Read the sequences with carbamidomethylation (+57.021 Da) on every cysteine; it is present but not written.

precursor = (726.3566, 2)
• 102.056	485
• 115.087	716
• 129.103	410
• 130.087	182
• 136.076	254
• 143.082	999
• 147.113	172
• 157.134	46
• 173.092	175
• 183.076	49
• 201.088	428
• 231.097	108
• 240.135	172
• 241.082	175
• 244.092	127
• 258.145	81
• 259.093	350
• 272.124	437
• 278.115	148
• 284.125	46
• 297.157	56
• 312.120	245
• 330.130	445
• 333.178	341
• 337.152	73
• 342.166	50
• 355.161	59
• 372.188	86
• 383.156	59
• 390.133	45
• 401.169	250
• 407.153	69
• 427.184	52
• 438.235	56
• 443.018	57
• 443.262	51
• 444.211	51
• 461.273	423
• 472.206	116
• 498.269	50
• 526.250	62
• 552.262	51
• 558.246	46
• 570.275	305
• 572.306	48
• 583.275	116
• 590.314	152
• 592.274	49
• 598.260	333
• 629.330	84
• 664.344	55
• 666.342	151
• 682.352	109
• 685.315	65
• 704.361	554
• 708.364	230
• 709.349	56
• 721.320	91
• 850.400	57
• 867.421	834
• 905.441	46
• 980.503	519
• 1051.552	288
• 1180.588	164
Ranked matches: {"AAEEALYNEKGEK": 0.99}
Mods: none; Molecular formula: C62H98N16O24; Error: +3.2 ppm; Share of listed intensity explained: 79%; Bonds covered: 10 of 12; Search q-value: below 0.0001
Peak annotations:
• 102.056	485 E immonium
• 115.087	716 a2
• 129.103	410 y1-H2O
• 130.087	182 y1-NH3
• 136.076	254 Y immonium
• 143.082	999 b2
• 147.113	172 y1
• 157.134	46 none
• 173.092	175 int. AE-CO
• 183.076	49 int. AE-H2O
• 201.088	428 int. AE
• 231.097	108 int. EE-CO
• 240.135	172 none
• 241.082	175 int. EE-H2O
• 244.092	127 int. NE
• 258.145	81 y2-H2O
• 259.093	350 int. EE
• 272.124	437 b3
• 278.115	148 int. YN
• 284.125	46 none
• 297.157	56 none
• 312.120	245 int. AEE-H2O
• 330.130	445 int. AEE
• 333.178	341 y3
• 337.152	73 none
• 342.166	50 none
• 355.161	59 none
• 372.188	86 int. NEK
• 383.156	59 b4-H2O
• 390.133	45 none
• 401.169	250 b4
• 407.153	69 none
• 427.184	52 none
• 438.235	56 none
• 443.018	57 none
• 443.262	51 y4-H2O
• 444.211	51 a5
• 461.273	423 y4
• 472.206	116 b5
• 498.269	50 none
• 526.250	62 none
• 552.262	51 none
• 558.246	46 none
• 570.275	305 none
• 572.306	48 y5-H2O
• 583.275	116 none
• 590.314	152 y5
• 592.274	49 none
• 598.260	333 none
• 629.330	84 none
• 664.344	55 none
• 666.342	151 none
• 682.352	109 none
• 685.315	65 none
• 704.361	554 y6
• 708.364	230 none
• 709.349	56 none
• 721.320	91 none
• 850.400	57 y7-NH3
• 867.421	834 y7
• 905.441	46 none
• 980.503	519 y8
• 1051.552	288 y9
• 1180.588	164 y10

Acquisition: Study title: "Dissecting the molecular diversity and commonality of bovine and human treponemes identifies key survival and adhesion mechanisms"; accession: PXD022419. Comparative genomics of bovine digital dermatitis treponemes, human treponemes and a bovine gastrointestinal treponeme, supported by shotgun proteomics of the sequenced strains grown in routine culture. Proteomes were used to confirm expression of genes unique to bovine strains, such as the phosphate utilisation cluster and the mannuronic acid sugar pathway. Recorded for this sample: material: cell pellet. Protein cleavage by trypsin. Spectra were acquired on Q Exactive.